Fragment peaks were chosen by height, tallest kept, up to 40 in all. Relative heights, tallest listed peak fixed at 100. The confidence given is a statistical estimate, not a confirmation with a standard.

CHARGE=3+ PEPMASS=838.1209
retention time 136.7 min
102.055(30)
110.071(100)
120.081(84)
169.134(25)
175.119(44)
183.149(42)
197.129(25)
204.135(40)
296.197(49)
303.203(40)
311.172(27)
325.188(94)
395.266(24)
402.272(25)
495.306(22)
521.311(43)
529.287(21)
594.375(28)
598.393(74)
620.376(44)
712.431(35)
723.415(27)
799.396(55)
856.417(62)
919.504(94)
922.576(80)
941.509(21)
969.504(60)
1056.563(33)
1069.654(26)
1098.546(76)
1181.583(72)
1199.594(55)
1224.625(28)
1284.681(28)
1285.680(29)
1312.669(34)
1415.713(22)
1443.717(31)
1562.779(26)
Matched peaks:
204.135 → y2
303.203 → y3
402.272 → y4
598.393 → y6
712.431 → y7
922.576 → y9
799.396 → b7
856.417 → b8
969.504 → b9
1098.546 → b10
1199.594 → b11
1312.669 → b12
1443.717 → b13
1181.583 → b11-H2O
941.509 → a9
1284.681 → a12
169.134 → internal PV-CO
197.129 → internal PV
296.197 → internal PVV
311.172 → internal NPV
325.188 → internal PLN
395.266 → internal PVVV
521.311 → internal PLNPV
620.376 → internal PLNPVV
102.055 → imm(E)
120.081 → imm(F)
1285.680 → a12 iso1
Suggested sequence: DAIDRIDGLETLMFPLNPVVVGK
Match probability: 99%
Chemical formula: C113H186N28O34S
Error: +0.1 ppm
Explained intensity: 71%
Cleavages seen: 13 of 22
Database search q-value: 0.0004
Protein: Aldo/keto reductase (JK351_04475, A0A8T5CLV1)
Location: 152-174
Taxon: Haloferax volcanii
Neutral mass: 2511.341 Da
Likely interfering peptide: RVAPAVETVADDETHGSTWISLR/3 at m/z 837.43, with y1 175.119, b5 495.306, b6 594.375, b7 723.415, y8 919.504, y9 1056.563, b12 1224.625

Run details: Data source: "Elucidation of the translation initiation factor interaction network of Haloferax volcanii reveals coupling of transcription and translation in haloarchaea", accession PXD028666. The sample was prepared from Haloferax volcanii. Experimental condition: material: cytoplasmic extract, nickel affinity eluate; extract: His6-tag co-affinity isolation, tryptic digest. Protease: trypsin. Fragmentation was carried out by HCD, with LTQ Orbitrap Velos as the instrument.